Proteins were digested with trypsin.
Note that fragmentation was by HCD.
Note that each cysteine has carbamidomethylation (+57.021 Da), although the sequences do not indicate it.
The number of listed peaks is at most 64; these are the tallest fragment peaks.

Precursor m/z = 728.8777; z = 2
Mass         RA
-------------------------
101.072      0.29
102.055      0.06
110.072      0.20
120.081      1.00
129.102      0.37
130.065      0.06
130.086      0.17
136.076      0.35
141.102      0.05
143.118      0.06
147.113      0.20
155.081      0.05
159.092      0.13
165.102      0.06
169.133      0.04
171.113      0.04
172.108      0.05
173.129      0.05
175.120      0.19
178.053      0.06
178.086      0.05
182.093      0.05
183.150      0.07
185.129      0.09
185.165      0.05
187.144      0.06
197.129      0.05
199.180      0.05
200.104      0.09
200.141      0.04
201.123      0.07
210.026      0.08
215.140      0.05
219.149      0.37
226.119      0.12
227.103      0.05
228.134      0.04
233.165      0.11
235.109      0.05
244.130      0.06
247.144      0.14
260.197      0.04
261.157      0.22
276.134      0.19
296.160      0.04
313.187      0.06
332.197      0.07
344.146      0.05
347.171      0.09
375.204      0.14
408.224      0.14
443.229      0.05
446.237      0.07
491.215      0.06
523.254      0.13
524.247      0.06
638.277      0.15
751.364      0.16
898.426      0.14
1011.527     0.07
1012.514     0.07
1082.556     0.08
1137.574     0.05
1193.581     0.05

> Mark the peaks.
y1 +K 147.113, y2 +N 261.157, y3 +F 408.224, y4 +D 523.254, y5 +N[Deamidated] 638.277, y6 +L 751.364, y7 +F 898.426, y8 +L 1011.527, y9 +A 1082.556, b2 +VF 247.144, b3 +Q 375.204, b4 +A 446.237, y1-18 129.102, y1-17 130.086, y2-17 244.130, y10-17 1193.581, a2 219.149, internal QA-28 172.108, internal AL 185.129, internal QA 200.104, internal FQ 276.134, internal QAL 313.187, internal ALF 332.197, internal LN[Deamidated]D 344.146, internal FQA 347.171, internal FLN[Deamidated]D 491.215, imm. Q 101.072, imm. F 120.081

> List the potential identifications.
* VFQALFLN[Deamidated]DFNK (0.99)

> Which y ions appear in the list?
y1, y2, y3, y4, y5, y6, y7, y8 and y9.

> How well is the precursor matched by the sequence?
+0.7 ppm, based on a calculated m/z of 728.8772.

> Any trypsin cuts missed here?
Missed cleavages: none.

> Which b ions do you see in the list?
b2, b3 and b4.